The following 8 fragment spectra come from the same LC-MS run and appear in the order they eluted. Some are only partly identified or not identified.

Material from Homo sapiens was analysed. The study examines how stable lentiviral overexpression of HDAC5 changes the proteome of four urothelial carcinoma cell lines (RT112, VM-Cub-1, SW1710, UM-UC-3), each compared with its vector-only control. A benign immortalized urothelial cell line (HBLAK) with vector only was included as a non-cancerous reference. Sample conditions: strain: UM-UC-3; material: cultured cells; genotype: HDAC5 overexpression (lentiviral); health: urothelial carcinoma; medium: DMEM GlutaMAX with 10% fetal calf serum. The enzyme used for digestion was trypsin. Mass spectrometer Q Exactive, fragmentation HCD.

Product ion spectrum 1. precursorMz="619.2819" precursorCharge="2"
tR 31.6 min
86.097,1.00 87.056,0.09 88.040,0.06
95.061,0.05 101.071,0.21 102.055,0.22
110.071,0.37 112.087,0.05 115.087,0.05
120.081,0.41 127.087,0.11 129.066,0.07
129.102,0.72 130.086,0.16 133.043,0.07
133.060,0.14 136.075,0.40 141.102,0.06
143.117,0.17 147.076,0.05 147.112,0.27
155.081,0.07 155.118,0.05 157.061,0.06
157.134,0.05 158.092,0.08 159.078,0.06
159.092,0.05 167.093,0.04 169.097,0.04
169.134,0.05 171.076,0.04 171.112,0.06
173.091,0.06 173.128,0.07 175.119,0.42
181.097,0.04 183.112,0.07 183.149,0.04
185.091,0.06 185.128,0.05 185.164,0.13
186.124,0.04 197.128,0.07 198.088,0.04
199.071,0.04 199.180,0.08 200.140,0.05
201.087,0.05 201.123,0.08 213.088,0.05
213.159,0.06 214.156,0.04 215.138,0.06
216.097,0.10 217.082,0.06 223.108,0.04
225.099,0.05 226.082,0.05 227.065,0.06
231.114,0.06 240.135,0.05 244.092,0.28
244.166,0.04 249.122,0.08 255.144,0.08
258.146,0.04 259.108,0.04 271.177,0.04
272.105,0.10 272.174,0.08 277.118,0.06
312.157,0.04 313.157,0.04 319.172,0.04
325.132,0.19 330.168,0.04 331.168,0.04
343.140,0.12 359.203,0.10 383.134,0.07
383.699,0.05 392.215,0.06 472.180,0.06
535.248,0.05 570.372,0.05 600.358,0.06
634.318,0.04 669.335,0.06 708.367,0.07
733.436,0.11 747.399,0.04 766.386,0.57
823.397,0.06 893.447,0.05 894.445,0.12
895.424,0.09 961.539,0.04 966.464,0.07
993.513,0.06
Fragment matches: 175.12 [y1 +R], 272.17 [y2 +P], 669.34 [y5 +SFY], 766.39 [y6 +P], 383.70 [y6++], 895.42 [y7 +E], 966.46 [y8 +A], 272.11 [b2 +C(+39.99)K], 343.14 [b3 +A], 472.18 [b4 +E], 158.09 [y1-NH3], 255.14 [y2-NH3], 325.13 [b3-H2O], 102.06 [immonium E], 112.09 [immonium R-NH3], 120.08 [immonium F], 136.08 [immonium Y]
Best candidate: C(+39.99)KAEPSFYPR [50%]; something unlisted [50%]

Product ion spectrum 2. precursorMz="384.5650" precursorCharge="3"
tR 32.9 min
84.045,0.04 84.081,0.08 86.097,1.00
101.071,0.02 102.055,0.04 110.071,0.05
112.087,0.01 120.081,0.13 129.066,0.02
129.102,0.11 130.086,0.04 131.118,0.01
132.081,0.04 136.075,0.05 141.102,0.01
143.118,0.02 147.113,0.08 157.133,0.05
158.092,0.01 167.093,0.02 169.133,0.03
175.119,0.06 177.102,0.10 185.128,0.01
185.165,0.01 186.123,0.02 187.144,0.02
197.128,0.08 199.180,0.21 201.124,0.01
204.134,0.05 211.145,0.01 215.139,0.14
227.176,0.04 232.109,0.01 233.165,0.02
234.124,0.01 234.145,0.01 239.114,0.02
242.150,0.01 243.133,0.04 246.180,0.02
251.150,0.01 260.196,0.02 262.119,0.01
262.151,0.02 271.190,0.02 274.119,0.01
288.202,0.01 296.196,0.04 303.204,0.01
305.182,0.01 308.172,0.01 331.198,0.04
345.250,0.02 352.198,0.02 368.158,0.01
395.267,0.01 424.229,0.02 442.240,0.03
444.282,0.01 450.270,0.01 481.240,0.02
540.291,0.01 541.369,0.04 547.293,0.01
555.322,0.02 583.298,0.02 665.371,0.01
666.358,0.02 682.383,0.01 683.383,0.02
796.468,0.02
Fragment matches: 147.11 [y1 +K], 442.24 [y3 +H(+57.02)T], 555.32 [y4 +I], 683.38 [y5 +Q], 796.47 [y6 +L], 243.13 [b2 +LE], 129.10 [y1-H2O], 130.09 [y1-NH3], 424.23 [y3-H2O], 665.37 [y5-H2O], 666.36 [y5-NH3], 215.14 [a2], 199.18 [internal IL-CO], 227.18 [internal IL], 242.15 [internal LQ], 308.17 [internal IH(+57.02)], 84.05 [immonium E-H2O], 84.08 [immonium K-NH3], 86.10 [immonium L/I], 101.07 [immonium Q], 102.06 [immonium E], 110.07 [immonium H]
Best candidate: LEILQIH(+57.02)TK [50%]; something unlisted [50%]

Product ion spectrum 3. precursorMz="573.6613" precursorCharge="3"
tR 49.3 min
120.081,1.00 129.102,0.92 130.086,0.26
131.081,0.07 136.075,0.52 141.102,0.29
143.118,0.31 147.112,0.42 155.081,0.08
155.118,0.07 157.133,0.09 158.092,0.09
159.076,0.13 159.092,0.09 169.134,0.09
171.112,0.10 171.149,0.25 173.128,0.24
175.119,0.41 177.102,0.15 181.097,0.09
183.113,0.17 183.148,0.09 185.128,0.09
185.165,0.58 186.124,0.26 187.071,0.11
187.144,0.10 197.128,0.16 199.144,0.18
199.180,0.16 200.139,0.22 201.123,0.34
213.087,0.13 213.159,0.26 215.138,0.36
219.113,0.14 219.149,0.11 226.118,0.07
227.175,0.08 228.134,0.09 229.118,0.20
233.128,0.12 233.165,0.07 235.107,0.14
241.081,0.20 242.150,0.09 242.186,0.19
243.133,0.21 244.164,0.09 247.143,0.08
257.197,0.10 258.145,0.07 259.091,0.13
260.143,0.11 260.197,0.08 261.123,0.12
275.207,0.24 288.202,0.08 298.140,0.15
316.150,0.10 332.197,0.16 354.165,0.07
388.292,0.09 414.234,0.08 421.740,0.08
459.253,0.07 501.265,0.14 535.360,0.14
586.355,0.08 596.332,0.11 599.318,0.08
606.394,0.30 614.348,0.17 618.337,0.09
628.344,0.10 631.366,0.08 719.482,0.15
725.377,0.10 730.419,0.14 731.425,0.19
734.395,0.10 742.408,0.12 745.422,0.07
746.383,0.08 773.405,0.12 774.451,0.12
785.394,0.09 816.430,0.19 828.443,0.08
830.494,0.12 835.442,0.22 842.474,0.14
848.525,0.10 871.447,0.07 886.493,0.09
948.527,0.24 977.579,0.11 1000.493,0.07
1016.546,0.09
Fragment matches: 147.11 [y1 +K], 275.21 [y2 +K], 388.29 [y3 +L], 535.36 [y4 +F], 606.39 [y5 +A], 719.48 [y6 +I], 848.53 [y7 +E], 186.12 [b1 +(+57.02)-K], 414.23 [b3 +VE], 501.27 [b4 +S], 614.35 [b5 +L], 742.41 [b6 +Q], 871.45 [b7 +E], 1000.49 [b8 +E], 129.10 [y1-H2O], 130.09 [y1-NH3], 596.33 [b5-H2O], 725.38 [b6-NH3], 257.20 [a2], 586.36 [a5], 298.14 [internal VES-H2O], 316.15 [internal VES], 332.20 [internal IAF], 120.08 [immonium F]
Best candidate: (+57.02)-KVESLQEEIAFLKK [55%]; K(+57.02)VESLQEEIAFLKK [15%]; something unlisted [30%]
Same sequence; the site is what is uncertain.

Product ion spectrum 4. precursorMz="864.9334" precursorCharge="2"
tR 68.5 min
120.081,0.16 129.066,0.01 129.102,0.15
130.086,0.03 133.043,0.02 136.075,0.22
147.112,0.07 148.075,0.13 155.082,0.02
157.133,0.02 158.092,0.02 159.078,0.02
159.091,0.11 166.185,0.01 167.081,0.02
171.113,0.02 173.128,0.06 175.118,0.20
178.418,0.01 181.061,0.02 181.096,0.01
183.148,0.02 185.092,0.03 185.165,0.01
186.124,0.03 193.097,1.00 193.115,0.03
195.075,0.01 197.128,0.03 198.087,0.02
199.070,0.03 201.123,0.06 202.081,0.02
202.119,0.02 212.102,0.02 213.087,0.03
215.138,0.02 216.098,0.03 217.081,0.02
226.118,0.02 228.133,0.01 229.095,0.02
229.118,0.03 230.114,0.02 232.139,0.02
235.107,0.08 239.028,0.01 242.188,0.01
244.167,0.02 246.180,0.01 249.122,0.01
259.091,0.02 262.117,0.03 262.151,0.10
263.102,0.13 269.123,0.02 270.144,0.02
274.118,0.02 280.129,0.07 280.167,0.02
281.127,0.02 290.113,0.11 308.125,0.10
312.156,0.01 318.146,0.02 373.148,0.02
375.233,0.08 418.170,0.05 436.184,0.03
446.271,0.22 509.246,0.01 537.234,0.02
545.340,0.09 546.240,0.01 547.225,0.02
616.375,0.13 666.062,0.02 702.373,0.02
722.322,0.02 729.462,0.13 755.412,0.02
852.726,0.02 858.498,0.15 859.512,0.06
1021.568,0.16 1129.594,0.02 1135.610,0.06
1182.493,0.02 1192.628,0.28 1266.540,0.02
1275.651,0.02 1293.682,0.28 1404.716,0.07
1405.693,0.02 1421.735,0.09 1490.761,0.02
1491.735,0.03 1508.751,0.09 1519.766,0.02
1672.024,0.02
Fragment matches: 175.12 [y1 +R], 262.15 [y2 +S], 375.23 [y3 +L], 446.27 [y4 +A], 545.34 [y5 +V], 616.38 [y6 +A], 729.46 [y7 +L], 858.50 [y8 +E], 1021.57 [y9 +Y], 1135.61 [y10 +N], 1192.63 [y11 +G], 1293.68 [y12 +T], 1421.74 [y13 +Q], 1508.75 [y14 +S], 308.13 [b2 +(+57.02)-YS], 436.18 [b3 +Q], 537.23 [b4 +T], 158.09 [y1-NH3], 1275.65 [y12-H2O], 1404.72 [y13-NH3], 702.37 [y13-H2O++], 1490.76 [y14-H2O], 1491.74 [y14-NH3], 290.11 [b2-H2O], 418.17 [b3-H2O], 193.10 [a1], 280.13 [a2], 159.08 [internal TG], 171.11 [internal AV], 173.13 [internal LS-CO], 198.09 [internal SQ-H2O], 201.12 [internal LS], 202.12 [internal QT-CO], 212.10 [internal QT-H2O], 216.10 [internal SQ], 230.11 [internal QT], 136.08 [immonium Y]
Best candidate: (+57.02)-YSQTGNYELAVALSR [85%]; something unlisted [15%]
Modified residues: carbamidomethylation on the N-terminus
Backbone bonds with an ion: 14 of 14
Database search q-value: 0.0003

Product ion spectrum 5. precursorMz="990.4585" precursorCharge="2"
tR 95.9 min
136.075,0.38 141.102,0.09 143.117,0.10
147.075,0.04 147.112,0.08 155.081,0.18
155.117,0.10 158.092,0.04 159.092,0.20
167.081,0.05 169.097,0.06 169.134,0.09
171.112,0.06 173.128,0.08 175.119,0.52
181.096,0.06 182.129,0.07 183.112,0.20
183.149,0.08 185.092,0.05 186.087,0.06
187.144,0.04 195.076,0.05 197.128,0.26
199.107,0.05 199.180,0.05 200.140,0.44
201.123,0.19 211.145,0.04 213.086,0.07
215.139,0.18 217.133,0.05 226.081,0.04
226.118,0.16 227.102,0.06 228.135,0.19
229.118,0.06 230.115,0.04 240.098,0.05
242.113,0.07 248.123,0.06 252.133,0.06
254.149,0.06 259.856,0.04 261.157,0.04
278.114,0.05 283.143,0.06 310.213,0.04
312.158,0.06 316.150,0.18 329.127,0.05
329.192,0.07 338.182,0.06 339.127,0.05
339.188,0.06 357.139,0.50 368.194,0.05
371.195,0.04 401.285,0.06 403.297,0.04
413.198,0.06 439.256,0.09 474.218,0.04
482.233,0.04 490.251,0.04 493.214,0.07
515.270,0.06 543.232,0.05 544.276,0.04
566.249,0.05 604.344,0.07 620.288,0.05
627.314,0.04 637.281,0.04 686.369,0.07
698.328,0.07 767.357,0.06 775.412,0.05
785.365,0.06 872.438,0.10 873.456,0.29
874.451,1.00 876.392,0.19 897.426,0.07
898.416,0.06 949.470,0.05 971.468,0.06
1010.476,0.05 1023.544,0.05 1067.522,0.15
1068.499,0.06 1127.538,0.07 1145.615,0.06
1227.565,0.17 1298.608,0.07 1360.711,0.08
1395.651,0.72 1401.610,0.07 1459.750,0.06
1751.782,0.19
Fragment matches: 175.12 [y1 +R], 329.19 [y3 +GP], 515.27 [y4 +W], 775.41 [y6 +FL], 1067.52 [y8 +YE], 1227.57 [y9 +C(+57.02)], 1298.61 [y10 +A], 1395.65 [y11 +P], 698.33 [y11++], 1751.78 [y15], 876.39 [y15++], 228.14 [b2 +QV], 158.09 [y1-NH3], 566.25 [b6-H2O], 200.14 [a2], 242.11 [internal PGS], 254.15 [internal VPG], 329.13 [internal PAC(+57.02)], 357.14 [internal PGSD], 136.08 [immonium Y], 159.09 [immonium W]
Best candidate: QVPGSDPAC(+57.02)YEFLWGPR at M+1 [99%]
Modified residues: carbamidomethylation on C9
Backbone bonds with an ion: 9 of 16
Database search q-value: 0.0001

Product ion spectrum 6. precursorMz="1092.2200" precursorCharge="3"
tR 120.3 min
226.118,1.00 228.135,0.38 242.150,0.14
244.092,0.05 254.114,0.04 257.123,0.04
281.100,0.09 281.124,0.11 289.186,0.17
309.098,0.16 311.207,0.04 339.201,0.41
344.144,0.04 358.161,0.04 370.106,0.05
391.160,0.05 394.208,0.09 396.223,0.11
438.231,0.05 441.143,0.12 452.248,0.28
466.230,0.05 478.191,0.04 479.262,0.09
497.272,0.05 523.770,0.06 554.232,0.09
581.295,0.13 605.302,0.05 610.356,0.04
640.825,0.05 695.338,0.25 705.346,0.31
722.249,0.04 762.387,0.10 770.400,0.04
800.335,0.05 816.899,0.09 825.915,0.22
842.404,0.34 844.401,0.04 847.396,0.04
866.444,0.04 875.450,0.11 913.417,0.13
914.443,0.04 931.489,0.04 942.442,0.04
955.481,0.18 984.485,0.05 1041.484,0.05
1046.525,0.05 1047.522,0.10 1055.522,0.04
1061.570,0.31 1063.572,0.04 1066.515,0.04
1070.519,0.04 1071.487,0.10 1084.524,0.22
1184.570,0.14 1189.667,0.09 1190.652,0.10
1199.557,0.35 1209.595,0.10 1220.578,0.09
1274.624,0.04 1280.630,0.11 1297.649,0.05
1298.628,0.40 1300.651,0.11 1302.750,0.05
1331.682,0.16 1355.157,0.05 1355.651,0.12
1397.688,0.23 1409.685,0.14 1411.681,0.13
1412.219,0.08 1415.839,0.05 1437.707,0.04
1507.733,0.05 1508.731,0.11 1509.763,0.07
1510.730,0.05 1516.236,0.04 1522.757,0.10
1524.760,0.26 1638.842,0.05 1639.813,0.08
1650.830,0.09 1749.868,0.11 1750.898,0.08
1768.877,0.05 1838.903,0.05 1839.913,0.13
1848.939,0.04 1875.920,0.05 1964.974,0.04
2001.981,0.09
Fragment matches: 289.19 [y3 +AAK], 452.25 [y4 +Y], 581.30 [y5 +E], 695.34 [y6 +N], 842.40 [y7 +F], 955.48 [y8 +I], 1084.52 [y9 +E], 1199.56 [y10 +D], 1298.63 [y11 +V], 1397.69 [y12 +V], 1638.84 [y14 +IQ], 1838.90 [y16 +AE], 2001.98 [y17 +Y], 1355.16 [y25++], 1411.68 [y26++ +L], 228.14 [b2 +(+57.02)-GL], 1749.87 [b17], 875.45 [b17++], 1412.22 [b26++], 1066.52 [y9-H2O], 1280.63 [y11-H2O], 1507.73 [y13-H2O], 1508.73 [y13-NH3], 866.44 [b17-H2O++], 242.15 [internal LGA], 339.20 [internal LPQ], 344.14 [internal VDE], 358.16 [internal DEI], 391.16 [internal FNE], 396.22 [internal PQLG], 478.19 [internal NEYA], 497.27 [internal PQLGT], 610.36 [internal PQLGTL], 1355.65 [y25++ isotope]
Best candidate: (+57.02)-GLPQLGTLGAGNHYAEIQVVDEIFNEYAAK [55%]; GLPQLGTLGAGNH(+57.02)YAEIQVVDEIFNEYAAK [10%]; something unlisted [35%]
Same sequence; the site is what is uncertain.

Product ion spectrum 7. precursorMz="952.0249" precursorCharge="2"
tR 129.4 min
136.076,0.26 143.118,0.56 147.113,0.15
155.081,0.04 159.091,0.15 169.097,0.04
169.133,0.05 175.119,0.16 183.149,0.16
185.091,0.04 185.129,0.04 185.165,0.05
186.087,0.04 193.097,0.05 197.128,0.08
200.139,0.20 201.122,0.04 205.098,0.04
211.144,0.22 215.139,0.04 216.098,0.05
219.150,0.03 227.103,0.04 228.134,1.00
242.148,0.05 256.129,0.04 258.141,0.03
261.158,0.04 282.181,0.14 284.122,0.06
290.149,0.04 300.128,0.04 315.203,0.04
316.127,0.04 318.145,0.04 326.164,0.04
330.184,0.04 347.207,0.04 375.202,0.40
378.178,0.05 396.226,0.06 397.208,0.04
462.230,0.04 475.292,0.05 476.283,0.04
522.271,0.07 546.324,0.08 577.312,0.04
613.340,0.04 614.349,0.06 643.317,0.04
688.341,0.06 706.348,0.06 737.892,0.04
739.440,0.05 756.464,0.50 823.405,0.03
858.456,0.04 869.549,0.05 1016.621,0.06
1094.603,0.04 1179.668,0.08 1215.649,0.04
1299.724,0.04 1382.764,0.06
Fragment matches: 147.11 [y1 +K], 475.29 [y4 +NTL], 546.32 [y5 +A], 756.46 [y7 +PL], 869.55 [y8 +L], 1016.62 [y9 +F], 1179.67 [y10 +Y], 228.13 [b2 +(+57.02)-LG], 375.20 [b3 +F], 522.27 [b4 +F], 739.44 [y7-NH3], 858.46 [y15-NH3++], 706.35 [b6-H2O], 143.12 [a1], 200.14 [a2], 347.21 [a3], 183.15 [internal LP-CO], 185.13 [internal LA], 186.09 [internal AN], 197.13 [internal TL-H2O], 205.10 [internal GF], 211.14 [internal LP], 215.14 [internal TL], 216.10 [internal NT], 261.16 [internal FL], 282.18 [internal PLA], 396.23 [internal PLAN], 136.08 [immonium Y]
Best candidate: (+57.02)-LGFFTTYFLPLANTLK [75%]; something unlisted [25%]

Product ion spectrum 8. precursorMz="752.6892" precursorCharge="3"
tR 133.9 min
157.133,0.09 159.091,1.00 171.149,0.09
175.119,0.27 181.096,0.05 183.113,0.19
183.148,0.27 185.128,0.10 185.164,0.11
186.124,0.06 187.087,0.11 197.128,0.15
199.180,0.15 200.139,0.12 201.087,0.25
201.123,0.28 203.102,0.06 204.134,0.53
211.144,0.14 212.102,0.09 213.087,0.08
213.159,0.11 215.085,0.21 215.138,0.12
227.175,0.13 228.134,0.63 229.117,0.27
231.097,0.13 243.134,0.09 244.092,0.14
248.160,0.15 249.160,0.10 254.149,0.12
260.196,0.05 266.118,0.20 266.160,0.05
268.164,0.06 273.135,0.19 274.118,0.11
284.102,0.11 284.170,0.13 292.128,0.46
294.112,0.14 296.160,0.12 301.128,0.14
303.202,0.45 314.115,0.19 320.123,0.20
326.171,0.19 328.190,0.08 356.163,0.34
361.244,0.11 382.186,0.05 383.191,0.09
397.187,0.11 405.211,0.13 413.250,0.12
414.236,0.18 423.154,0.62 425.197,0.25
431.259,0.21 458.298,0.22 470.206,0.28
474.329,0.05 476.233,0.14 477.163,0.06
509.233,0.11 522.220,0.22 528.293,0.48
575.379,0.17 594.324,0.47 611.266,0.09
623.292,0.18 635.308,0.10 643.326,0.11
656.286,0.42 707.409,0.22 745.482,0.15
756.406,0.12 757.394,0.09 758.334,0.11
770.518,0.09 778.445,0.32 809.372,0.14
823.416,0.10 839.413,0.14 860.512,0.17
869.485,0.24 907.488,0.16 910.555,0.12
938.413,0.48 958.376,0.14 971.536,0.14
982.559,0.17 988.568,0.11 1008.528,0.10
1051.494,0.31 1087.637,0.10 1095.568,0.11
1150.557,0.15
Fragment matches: 204.13 [y2 +GK], 303.20 [y3 +V], 431.26 [y4 +Q], 594.32 [y5 +Y], 707.41 [y6 +L], 778.45 [y7 +A], 907.49 [y8 +E], 1008.53 [y9 +T], 1095.57 [y10 +S], 356.16 [b3 +C(+39.99)VL], 470.21 [b4 +N], 656.29 [b5 +W], 186.12 [y2-H2O], 413.25 [y4-H2O], 414.24 [y4-NH3], 958.38 [b8-NH3], 215.09 [a2], 320.12 [internal FGD], 405.21 [internal LYQ], 159.09 [immonium W]
Best candidate: C(+39.99)VLNWFGDWSTEALYQVGK [70%]; something unlisted [30%]